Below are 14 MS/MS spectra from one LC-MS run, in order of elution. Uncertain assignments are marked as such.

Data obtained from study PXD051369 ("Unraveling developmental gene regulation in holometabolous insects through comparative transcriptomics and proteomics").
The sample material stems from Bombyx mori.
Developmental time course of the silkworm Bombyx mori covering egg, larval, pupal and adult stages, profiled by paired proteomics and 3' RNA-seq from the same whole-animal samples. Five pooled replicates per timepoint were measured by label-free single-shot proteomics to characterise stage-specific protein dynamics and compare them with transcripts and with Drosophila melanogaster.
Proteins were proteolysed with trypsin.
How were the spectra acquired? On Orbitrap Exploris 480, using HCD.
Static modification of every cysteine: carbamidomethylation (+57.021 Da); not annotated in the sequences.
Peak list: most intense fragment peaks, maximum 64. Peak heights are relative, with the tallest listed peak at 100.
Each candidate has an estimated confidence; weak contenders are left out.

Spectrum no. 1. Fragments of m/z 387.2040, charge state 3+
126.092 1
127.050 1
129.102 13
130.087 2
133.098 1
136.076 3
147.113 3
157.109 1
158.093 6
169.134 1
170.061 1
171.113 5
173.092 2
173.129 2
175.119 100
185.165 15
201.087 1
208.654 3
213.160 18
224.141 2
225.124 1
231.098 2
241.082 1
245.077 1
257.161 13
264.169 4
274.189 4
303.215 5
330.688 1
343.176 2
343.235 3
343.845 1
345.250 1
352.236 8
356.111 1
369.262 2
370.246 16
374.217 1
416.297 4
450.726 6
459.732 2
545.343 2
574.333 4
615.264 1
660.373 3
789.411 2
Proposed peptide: [Acetyl]-AKEEDELKR
Posterior probability: 90%
Calculated mass: 1158.5881 Da | Matched intensity: 53% | Measured neutral mass: 1158.590 Da
Peak identities:
mz,ion
157.109,y1-18
158.093,y1-17
175.119,y1
208.654,y3(2+)
224.141,b2-18
225.124,b2-17
245.077,int(ED)
264.169,y4-18(2+)
303.215,y2
330.688,y5(2+)
416.297,y3
450.726,y7-18(2+)
459.732,y7(2+)
545.343,y4
615.264,b5
660.373,y5
789.411,y6

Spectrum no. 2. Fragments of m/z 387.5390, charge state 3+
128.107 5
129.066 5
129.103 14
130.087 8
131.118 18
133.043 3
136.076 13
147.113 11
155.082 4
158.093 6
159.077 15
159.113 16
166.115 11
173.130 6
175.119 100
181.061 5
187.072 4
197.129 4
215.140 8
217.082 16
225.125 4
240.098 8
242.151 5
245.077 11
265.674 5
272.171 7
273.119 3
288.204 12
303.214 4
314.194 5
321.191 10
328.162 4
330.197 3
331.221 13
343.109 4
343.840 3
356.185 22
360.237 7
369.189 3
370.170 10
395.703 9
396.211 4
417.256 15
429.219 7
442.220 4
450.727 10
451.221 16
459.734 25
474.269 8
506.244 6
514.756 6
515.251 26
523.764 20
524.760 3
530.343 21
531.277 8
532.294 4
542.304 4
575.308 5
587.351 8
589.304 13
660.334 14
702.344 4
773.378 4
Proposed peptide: LQQACIDRR at M+1
Posterior probability: 99%
Calculated mass: 1158.5928 Da | Matched intensity: 43% | Measured neutral mass: 1159.595 Da (M+1 peak)
Peak identities:
mz,ion
133.043,C(cam) immonium
158.093,y1-17
166.115,y2(2+)
175.119,y1
225.125,b2-17
242.151,b2
314.194,y2-17
328.162,int(QQA)
331.221,y2
395.703,y6(2+)
429.219,y3-17
450.727,y7-18(2+)
451.221,y7-17(2+)
459.734,y7(2+)
514.756,y8-18(2+)
515.251,y8-17(2+)
523.764,y8(2+)
542.304,y4-17
702.344,y5-17
773.378,y6-17

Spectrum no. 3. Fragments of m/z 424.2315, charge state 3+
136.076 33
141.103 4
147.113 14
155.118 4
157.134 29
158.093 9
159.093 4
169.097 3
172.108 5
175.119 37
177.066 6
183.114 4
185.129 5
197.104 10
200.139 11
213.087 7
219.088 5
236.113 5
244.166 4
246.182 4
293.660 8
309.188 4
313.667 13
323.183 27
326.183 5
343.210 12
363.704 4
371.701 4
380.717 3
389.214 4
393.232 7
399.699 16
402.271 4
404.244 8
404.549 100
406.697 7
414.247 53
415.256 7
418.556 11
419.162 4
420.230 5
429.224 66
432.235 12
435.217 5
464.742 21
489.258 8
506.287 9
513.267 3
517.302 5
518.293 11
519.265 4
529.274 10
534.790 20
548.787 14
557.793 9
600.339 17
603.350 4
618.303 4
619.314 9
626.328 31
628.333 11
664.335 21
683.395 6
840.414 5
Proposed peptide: unassigned
Measured neutral mass: 1269.673 Da

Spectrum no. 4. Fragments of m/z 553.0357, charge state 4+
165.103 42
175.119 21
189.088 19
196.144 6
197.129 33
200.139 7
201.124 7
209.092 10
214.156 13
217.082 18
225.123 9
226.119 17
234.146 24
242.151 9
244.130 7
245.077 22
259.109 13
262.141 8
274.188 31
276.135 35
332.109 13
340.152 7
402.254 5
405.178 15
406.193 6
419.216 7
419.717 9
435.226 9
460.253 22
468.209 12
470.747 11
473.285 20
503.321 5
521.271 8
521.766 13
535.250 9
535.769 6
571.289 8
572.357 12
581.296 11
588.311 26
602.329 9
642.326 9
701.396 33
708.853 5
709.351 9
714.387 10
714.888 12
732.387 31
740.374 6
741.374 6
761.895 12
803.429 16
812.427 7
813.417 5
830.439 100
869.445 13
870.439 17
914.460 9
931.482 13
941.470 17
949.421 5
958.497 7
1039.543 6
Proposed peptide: DKAENKPESAVAVHCVAGLGR at M+1
Posterior probability: 98%
Calculated mass: 2207.1117 Da | Matched intensity: 16% | Measured neutral mass: 2208.114 Da (M+1 peak)
Peak identities:
mz,ion
175.119,y1
226.119,b2-18
244.130,b2
435.226,y8(2+)
473.285,y5
535.769,b10(2+)
572.357,y6
732.387,y7
761.895,y15(2+)
869.445,y8
1039.543,y10

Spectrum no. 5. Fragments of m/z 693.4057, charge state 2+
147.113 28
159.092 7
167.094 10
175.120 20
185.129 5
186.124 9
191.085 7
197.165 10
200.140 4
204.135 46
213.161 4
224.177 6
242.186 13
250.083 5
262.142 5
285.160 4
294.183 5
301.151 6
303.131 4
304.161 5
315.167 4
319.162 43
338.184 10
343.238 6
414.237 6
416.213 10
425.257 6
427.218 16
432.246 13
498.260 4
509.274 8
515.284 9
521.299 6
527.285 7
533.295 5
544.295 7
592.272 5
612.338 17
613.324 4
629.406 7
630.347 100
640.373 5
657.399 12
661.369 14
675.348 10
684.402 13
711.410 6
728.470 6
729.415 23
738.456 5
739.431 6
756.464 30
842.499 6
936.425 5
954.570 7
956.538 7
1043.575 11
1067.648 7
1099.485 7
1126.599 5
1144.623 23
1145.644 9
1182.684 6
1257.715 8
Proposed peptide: KLTSNIVPTLN[Deamidated]GK
Posterior probability: 99%
Calculated mass: 1384.7926 Da | Matched intensity: 74% | Measured neutral mass: 1384.797 Da
Peak identities:
mz,ion
147.113,y1
186.124,y2-18
204.135,y2
213.161,int(IV)
224.177,b2-18
242.186,b2
301.151,y3-18
303.131,int(TSN)
315.167,int(SNI)
319.162,y3
343.238,b3
414.237,y4-18
416.213,int(LTSN)
427.218,int(PTLN[Deamidated])
432.246,y4
515.284,y5-18
527.285,b5-17
533.295,y5
612.338,y6-18
613.324,y6-17
630.347,y6
640.373,b6-17
657.399,b6
684.402,parent-18(2+)
711.410,y7-18
728.470,a7
729.415,y7
738.456,b7-18
739.431,b7-17
756.464,b7
842.499,y8
954.570,b9
956.538,y9
1043.575,y10
1067.648,b10
1144.623,y11
1182.684,b11
1257.715,y12

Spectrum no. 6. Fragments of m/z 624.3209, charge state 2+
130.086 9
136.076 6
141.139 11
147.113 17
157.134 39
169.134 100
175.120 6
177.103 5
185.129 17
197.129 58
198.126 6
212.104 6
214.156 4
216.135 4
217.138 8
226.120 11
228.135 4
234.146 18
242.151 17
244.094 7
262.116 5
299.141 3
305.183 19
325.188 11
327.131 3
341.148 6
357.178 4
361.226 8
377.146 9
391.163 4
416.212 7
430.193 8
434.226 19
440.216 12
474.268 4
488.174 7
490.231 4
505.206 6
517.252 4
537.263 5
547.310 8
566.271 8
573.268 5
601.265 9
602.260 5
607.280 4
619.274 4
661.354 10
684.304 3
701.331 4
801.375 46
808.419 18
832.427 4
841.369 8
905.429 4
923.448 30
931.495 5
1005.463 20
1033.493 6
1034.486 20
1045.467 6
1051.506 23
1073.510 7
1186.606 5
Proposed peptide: [Delta:H(2)C(2)]-VAQDFNIEASK
Posterior probability: 75%
Close rivals: other, 25%
Measured neutral mass: 1246.627 Da
Peak identities:
mz,ion
130.086,y1-17
147.113,y1
169.134,a2
197.129,b2
216.135,y2-18
228.135,int(NI)
234.146,y2
244.094,int(QD)
305.183,y3
325.188,b3
357.178,int(NIE)
377.146,int(DFN)
391.163,int(QDF)
416.212,y4-18
434.226,y4
440.216,b4
490.231,int(DFNI)
505.206,int(QDFN)
517.252,y9-18(2+)
547.310,y5
661.354,y6
684.304,b6-17
701.331,b6
808.419,y7
923.448,y8
1033.493,y9-18
1034.486,y9-17
1051.506,y9

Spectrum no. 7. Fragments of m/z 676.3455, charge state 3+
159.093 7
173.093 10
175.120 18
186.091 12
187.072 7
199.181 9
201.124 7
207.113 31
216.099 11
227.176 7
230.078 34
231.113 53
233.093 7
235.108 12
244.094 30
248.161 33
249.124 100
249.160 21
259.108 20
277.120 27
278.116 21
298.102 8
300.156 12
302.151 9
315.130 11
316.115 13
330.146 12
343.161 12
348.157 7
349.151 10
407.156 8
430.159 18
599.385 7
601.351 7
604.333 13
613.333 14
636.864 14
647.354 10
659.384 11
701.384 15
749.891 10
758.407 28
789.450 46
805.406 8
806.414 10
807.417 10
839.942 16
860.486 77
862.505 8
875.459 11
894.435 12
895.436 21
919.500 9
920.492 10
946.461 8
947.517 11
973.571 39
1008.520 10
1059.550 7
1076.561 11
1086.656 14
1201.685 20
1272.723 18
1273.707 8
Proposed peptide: EFAYNEADLLAGKNEITK at M+1
Posterior probability: 99%
Calculated mass: 2025.0055 Da | Matched intensity: 66% | Measured neutral mass: 2026.015 Da (M+1 peak)
Peak identities:
mz,ion
187.072,int(AD)
199.181,int(LL-28)
207.113,int(AY-28)
216.099,int(NE-28)
227.176,int(LL)
235.108,int(AY)
244.094,int(NE)
248.161,y2
249.124,a2
259.108,b2-18
277.120,b2
278.116,int(YN)
298.102,int(EAD-18)
300.156,int(ADL)
315.130,int(NEA)
316.115,int(EAD)
330.146,b3-18
348.157,b3
349.151,int(AYN)
407.156,int(YNE)
430.159,int(NEAD)
601.351,y11(2+)
604.333,y5
636.864,y12(2+)
701.384,y13(2+)
749.891,y14-17(2+)
758.407,y14(2+)
789.450,y7
839.942,y15(2+)
860.486,y8
875.459,y16(2+)
973.571,y9
1086.656,y10
1201.685,y11
1272.723,y12

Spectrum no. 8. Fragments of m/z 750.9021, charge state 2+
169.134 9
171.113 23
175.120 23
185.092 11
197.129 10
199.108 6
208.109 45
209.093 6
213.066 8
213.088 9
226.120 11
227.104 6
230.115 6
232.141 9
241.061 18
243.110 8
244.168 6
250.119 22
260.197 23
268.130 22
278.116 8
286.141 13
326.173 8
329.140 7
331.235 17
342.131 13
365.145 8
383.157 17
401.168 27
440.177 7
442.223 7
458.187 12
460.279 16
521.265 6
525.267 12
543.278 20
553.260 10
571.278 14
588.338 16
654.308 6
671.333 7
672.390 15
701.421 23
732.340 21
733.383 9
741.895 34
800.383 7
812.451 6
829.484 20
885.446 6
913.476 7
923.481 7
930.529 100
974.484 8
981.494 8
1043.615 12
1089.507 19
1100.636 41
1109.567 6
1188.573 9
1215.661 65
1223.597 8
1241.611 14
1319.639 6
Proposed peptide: [Acetyl]-DKDGITQLQEALK
Posterior probability: 90%
Calculated mass: 1499.7831 Da | Matched intensity: 62% | Measured neutral mass: 1499.790 Da
Peak identities:
mz,ion
171.113,int(GI)
230.115,int(TQ)
260.197,y2
268.130,b2-18
286.141,b2
331.235,y3
383.157,b3-18
401.168,b3
440.177,b4-18
458.187,b4
460.279,y4
521.265,b9(2+)
543.278,a5
553.260,b5-18
571.278,b5
588.338,y5
654.308,b6-18
672.390,y12(2+)
701.421,y6
741.895,parent-18(2+)
800.383,b7
812.451,y7-17
829.484,y7
913.476,b8
930.529,y8
1043.615,y9
1100.636,y10
1215.661,y11
1223.597,b11-18
1241.611,b11

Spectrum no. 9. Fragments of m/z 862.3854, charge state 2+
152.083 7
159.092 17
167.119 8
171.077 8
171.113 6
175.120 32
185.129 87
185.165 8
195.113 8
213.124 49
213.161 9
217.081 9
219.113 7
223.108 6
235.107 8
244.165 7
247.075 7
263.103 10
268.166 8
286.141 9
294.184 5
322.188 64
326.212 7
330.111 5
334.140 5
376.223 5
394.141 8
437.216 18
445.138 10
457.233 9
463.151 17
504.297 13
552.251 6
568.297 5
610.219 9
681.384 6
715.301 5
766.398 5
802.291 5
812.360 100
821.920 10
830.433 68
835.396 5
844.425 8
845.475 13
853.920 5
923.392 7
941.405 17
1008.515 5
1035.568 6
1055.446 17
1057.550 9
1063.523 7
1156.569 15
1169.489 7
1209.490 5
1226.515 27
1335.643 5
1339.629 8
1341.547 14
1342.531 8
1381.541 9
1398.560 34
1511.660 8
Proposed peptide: [Acetyl]-GLLGDGNNEPYDDFR
Posterior probability: 85%
Close rivals: other, 15%
Calculated mass: 1722.7485 Da | Matched intensity: 58% | Measured neutral mass: 1722.756 Da
Peak identities:
mz,ion
171.113,int(LG)
175.120,y1
185.129,a2
195.113,b2-18
213.124,b2
235.107,int(DF-28)
263.103,int(DF)
286.141,int(LGD)
322.188,y2
326.212,b3
437.216,y3
715.301,y5
812.360,y6
923.392,y7-18
941.405,y7
1055.446,y8
1169.489,y9
1209.490,y10-17
1226.515,y10
1341.547,y11
1381.541,y12-17
1398.560,y12

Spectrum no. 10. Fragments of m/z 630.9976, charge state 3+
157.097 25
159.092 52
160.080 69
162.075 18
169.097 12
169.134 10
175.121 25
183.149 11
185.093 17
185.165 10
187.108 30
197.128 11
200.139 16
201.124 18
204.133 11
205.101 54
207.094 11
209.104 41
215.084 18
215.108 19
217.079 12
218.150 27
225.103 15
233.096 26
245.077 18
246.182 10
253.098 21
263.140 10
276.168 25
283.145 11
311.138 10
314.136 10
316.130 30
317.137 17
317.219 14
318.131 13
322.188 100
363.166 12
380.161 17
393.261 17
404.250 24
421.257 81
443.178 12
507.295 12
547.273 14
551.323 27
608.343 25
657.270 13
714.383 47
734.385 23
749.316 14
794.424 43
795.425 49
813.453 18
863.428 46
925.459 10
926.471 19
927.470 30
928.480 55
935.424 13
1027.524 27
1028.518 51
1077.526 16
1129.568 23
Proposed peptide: AHLVPTDEVDVYFSVAK at M+1
Posterior probability: 99%
Calculated mass: 1888.9571 Da | Matched intensity: 40% | Measured neutral mass: 1889.971 Da (M+1 peak)
Peak identities:
mz,ion
200.139,y2-18
201.124,y2-17
209.104,b2
218.150,y2
276.168,y5(2+)
314.136,int(PTD)
317.219,y3
322.188,b3
393.261,a4
404.250,y4
421.257,b4
443.178,int(PTDE)
551.323,y5
657.270,int(PTDEVD)
714.383,y6
734.385,b7
813.453,y7
863.428,b8
928.480,y8
1077.526,b10

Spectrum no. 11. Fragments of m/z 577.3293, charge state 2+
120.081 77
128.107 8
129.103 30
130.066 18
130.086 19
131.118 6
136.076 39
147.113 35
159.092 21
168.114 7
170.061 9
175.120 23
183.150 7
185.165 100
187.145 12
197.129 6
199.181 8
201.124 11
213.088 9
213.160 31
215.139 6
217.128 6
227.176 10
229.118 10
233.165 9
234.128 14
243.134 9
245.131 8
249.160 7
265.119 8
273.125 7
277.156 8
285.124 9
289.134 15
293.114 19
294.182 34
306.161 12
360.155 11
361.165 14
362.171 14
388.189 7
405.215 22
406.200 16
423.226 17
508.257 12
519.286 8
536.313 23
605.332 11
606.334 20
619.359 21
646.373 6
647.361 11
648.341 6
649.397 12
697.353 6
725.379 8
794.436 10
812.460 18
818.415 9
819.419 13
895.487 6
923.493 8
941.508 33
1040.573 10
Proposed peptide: IVQ[Deamidated]YIIEFK
Posterior probability: 99%
Calculated mass: 1152.6431 Da | Matched intensity: 61% | Measured neutral mass: 1152.644 Da
Peak identities:
mz,ion
120.081,F immonium
129.103,y1-18
130.086,y1-17
136.076,Y immonium
147.113,y1
185.165,a2
199.181,int(II-28)
201.124,int(VQ[Deamidated]-28)
213.160,b2
215.139,int(IE-28)
227.176,int(II)
229.118,int(VQ[Deamidated])
243.134,int(IE)
265.119,int(Q[Deamidated]Y-28)
277.156,y2-17
293.114,int(Q[Deamidated]Y)
294.182,y2
405.215,y3-18
406.200,y3-17
423.226,y3
519.286,y4-17
536.313,y4
649.397,y5
812.460,y6
923.493,y7-18
941.508,y7
1040.573,y8

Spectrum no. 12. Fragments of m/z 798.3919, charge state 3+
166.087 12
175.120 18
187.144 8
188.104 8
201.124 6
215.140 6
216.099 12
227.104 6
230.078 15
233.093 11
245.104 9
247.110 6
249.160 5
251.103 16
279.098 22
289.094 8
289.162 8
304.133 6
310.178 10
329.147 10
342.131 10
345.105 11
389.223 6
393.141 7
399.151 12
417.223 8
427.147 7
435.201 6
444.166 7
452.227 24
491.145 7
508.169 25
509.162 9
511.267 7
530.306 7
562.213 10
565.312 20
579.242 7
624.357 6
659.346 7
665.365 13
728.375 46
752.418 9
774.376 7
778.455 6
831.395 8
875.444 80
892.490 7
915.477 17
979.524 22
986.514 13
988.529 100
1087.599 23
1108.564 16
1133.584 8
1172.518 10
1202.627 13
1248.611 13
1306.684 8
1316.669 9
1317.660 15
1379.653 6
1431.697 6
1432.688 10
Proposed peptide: VM[Oxidation]GLLEDGPEN[Deamidated]LESNINQLYK
Posterior probability: 90%
Calculated mass: 2392.1468 Da | Matched intensity: 16% | Measured neutral mass: 2392.154 Da
Peak identities:
mz,ion
247.110,b2
304.133,b3
310.178,y2
389.223,a4
417.223,b4
530.306,b5
659.346,b6
665.365,y5
774.376,b7
778.455,y6
831.395,b8
892.490,y7
979.524,y8
1108.564,y9
1172.518,b11

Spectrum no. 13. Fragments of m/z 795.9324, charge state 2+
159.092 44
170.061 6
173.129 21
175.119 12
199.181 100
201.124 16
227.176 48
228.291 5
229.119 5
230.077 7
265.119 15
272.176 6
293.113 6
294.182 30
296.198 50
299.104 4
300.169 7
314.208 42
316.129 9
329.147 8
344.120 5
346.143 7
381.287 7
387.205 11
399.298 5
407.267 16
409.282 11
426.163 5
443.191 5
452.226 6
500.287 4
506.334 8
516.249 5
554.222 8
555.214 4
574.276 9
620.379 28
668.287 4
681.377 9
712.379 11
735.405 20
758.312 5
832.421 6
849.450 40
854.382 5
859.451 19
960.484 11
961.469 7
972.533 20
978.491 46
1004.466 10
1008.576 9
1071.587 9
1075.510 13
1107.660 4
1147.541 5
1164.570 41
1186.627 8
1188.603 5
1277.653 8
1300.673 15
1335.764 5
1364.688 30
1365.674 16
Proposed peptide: LISLWENN[Deamidated]NVIFK
Posterior probability: 95%
Calculated mass: 1589.8453 Da | Matched intensity: 73% | Measured neutral mass: 1589.850 Da
Peak identities:
mz,ion
159.092,W immonium
173.129,int(IS-28)
199.181,a2
201.124,int(IS)
227.176,b2
230.077,int(NN[Deamidated])
272.176,int(LW-28)
294.182,y2
296.198,b3-18
300.169,int(LW)
314.208,b3
316.129,int(WE)
329.147,int(N[Deamidated]NV)
344.120,int(NN[Deamidated]N)
387.205,int(SLW)
407.267,y3
409.282,b4-18
443.191,int(NN[Deamidated]NV)
500.287,int(ISLW)
506.334,y4
516.249,int(SLWE)
574.276,y9-17(2+)
620.379,y5
735.405,y6
832.421,y7-17
849.450,y7
960.484,y8-18
961.469,y8-17
978.491,y8
1147.541,y9-17
1164.570,y9
1277.653,y10
1364.688,y11

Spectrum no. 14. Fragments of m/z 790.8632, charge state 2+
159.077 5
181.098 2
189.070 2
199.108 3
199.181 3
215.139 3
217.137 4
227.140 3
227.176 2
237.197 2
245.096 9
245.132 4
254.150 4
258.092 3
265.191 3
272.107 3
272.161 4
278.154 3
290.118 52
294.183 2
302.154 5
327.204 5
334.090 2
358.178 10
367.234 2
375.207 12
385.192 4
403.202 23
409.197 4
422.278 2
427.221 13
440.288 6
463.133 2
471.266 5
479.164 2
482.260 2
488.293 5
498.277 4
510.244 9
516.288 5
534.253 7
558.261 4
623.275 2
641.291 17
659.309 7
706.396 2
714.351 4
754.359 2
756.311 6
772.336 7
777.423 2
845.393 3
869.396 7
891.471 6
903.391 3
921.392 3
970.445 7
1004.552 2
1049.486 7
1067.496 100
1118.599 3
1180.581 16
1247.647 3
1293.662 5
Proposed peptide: [Acetyl]-CMENINAFLEAAR
Posterior probability: 40%
Close rivals: other, 60%
Measured neutral mass: 1579.712 Da
Peak identities:
mz,ion
334.090,b2
463.133,b3
706.396,y6
777.423,y7
891.471,y8
1004.552,y9
1118.599,y10
1247.647,y11